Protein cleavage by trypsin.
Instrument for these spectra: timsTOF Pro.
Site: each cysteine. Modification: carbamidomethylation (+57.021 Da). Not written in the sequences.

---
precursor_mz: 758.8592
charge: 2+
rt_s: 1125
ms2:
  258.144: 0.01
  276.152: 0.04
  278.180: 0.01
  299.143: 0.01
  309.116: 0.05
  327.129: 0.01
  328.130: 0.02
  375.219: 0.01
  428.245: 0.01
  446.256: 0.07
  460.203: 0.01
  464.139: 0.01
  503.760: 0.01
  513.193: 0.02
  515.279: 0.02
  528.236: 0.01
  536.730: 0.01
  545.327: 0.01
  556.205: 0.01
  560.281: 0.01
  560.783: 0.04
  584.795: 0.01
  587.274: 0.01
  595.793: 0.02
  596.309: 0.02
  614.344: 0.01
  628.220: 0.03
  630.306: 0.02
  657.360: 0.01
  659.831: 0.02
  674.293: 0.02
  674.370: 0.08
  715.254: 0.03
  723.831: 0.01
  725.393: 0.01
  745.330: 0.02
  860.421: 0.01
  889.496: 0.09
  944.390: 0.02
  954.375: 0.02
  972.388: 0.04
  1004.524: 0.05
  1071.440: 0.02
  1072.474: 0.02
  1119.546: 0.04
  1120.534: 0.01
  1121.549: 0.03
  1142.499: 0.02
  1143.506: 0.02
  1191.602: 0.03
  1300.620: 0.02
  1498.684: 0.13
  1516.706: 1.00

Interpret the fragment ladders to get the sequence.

Precursor neutral mass is 1515.704 Da (m/z 758.8592, charge state 2+).

We read the y series from the C-terminus, starting from water plus a proton (19.018):
y2 276.152: +257.134 = maybe A + W, or E + K, or R + T; order not shown
y3 375.219: +99.067 = V
y4 446.256: +71.037 = A
y5 545.327: +99.071 = V
y6 674.370: +129.043 = E
y8 889.496: +215.126 = maybe K + S; order not shown
y9 1004.524: +115.028 = D
y10 1119.546: +115.022 = D
The whole peptide (MH+) lies 397.17 above the last y ion, matching residues not identified by this step

b ions in order from the N-terminus, measured from a proton (1.007):
b(n) 327.129: +326.122 = a gap consistent with Y + Y
b(n) 513.193: +186.064 = maybe W, or A + D, or E + G; order not shown
b(n) 628.220: +115.027 = D
b(n) 715.254: +87.034 = S
b(n) 972.388: +257.134 = maybe A + W, or E + K, or R + T; order not shown
b(n) 1071.440: +99.052 = V

From b 327.129, y 1119.546 and the neutral mass: 71.04 = A
From b 715.254, y 674.370 and the neutral mass: 128.09 = K

Result: [gap 326.122]ADDSKEVAV[gap 257.134], incomplete where a mass is shown.

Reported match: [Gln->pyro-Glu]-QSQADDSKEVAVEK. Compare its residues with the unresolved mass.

326.122 Da is [Gln->pyro-Glu]-QSQ, whose residues add up to 326.123.
257.134 Da is EK, whose residues add up to 257.138.
Peptide mass: 1515.705 Da (calculated).

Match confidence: confident, 99%
Fragment ions: 276.152: y2, 375.219: y3, 446.256: y4, 545.327: y5, 674.370: y6, 889.496: y8, 1004.524: y9, 1119.546: y10, 560.281: y10^2+, 595.793: y11^2+, 659.831: y12^2+, 327.129: b3, 513.193: b5, 628.220: b6, 715.254: b7, 972.388: b9, 1071.440: b10, 1142.499: b11, 258.144: y2-H2O, 428.245: y4-H2O, 587.274: y11-NH3^2+, 1300.620: y12-H2O, 309.116: b3-H2O, 954.375: b9-H2O, 944.390: a9, 1516.706: p, 460.203: int DSKE, 1143.506: b11 isotope